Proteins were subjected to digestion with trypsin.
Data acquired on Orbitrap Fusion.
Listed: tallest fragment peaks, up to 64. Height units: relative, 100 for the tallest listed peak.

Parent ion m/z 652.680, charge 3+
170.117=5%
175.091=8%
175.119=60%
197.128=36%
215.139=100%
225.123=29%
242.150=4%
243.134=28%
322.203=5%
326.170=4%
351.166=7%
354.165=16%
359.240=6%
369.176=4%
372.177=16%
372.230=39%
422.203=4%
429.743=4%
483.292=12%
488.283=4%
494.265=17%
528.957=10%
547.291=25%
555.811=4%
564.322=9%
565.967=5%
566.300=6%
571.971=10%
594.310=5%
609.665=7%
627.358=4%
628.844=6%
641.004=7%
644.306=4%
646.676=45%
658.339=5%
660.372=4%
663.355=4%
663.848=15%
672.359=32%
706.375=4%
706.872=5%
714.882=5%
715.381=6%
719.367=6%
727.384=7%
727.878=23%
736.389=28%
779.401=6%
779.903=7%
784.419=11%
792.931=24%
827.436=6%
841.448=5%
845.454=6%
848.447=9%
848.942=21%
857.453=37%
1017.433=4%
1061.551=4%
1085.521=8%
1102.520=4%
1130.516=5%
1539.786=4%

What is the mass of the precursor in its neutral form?
1955.018 Da [(m/z − 1.00728) × 3].

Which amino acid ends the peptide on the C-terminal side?
Arginine (R).

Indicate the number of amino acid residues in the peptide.
16 residues long.

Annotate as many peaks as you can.
175.119  y1
322.203  y5(2+)
564.322  y9(2+)
628.844  y10(2+)
672.359  y11(2+)
736.389  y12(2+)
792.931  y13(2+)
528.957  y13(3+)
857.453  y14(2+)
571.971  y14(3+)
609.665  y15(3+)
243.134  b2
372.177  b3
555.811  y9-17(2+)
663.355  y11-18(2+)
663.848  y11-17(2+)
727.384  y12-18(2+)
727.878  y12-17(2+)
784.419  y13-17(2+)
848.447  y14-18(2+)
848.942  y14-17(2+)
225.123  b2-18
354.165  b3-18
215.139  a2
646.676  precursor-18(3+)
242.150  LQ internal

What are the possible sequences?
EIELQSEAQREQALRR
Confidence: high, 99%
Alternatives: none found